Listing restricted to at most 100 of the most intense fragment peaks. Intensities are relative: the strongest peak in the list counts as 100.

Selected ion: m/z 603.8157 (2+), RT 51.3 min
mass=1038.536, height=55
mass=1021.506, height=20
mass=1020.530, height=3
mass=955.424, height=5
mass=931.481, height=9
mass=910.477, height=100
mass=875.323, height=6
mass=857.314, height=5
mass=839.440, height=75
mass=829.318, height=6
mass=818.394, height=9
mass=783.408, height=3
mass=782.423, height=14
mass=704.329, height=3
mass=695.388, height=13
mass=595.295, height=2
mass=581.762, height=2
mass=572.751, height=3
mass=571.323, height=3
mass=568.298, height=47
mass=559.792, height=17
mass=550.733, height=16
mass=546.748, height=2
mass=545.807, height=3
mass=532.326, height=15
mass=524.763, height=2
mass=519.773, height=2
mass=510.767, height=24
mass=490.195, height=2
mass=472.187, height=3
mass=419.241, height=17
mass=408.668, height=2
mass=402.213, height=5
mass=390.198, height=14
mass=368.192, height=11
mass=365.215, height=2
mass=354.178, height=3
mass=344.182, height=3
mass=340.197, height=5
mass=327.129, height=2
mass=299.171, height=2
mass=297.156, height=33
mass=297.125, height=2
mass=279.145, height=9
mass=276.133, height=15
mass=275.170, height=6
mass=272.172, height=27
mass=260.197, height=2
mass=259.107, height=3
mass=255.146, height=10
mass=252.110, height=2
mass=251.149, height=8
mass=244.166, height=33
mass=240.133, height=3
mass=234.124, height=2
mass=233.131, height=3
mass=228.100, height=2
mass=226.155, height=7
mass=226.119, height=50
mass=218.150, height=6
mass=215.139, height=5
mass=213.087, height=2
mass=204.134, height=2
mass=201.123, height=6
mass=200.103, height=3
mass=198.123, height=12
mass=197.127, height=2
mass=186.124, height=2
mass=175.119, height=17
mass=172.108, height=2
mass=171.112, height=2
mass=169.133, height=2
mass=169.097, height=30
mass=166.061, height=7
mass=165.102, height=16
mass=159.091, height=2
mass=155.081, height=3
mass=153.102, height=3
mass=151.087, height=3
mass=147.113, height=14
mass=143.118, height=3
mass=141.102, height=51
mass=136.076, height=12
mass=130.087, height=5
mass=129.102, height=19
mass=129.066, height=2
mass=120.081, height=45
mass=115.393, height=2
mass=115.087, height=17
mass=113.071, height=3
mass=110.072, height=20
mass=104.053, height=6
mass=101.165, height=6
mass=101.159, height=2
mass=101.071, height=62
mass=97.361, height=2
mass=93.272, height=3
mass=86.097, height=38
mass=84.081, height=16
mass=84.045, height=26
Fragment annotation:
  175.12 y1 +R
  272.17 y2 +P
  419.24 y3 +F
  532.33 y4 +L
  695.39 y5 +Y
  782.42 y6 +S
  839.44 y7 +G
  910.48 y8 +A
  1038.54 y9 +Q
  519.77 y9^2+
  568.30 y10^2+ +P
  169.10 b2 +AP
  297.16 b3 +Q
  368.19 b4 +A
  255.15 y2-17
  402.21 y3-17
  1020.53 y9-18
  1021.51 y9-17
  510.77 y9-18^2+
  151.09 b2-18
  279.15 b3-18
  141.10 a2
  340.20 a4
  129.07 internal AG
  172.11 internal QA-28
  198.12 internal PQ-28
  200.10 internal QA
  226.12 internal PQ
  354.18 internal PQAG
  84.05 imm Q-17
  86.10 imm L/I
  101.07 imm Q
  120.08 imm F
  136.08 imm Y
Possible sequences: {"APQAGSYLFPR": 0.99}
Elemental formula: C56H83N15O15
Calculated monoisotopic mass: 1205.6193 Da
Share of listed intensity explained: 68%
Source protein: aspartate transaminase (Pden_3422, A1B7J9)
Protein's organism: Paracoccus denitrificans
Observed mass: 1205.617 Da
Order not fixed by the main ion series: none

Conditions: Organism(s): Paracoccus denitrificans SD1. Sample details: material: cells. Digestion enzyme: trypsin. Mass spectrometer Orbitrap Exploris 480, fragmentation HCD.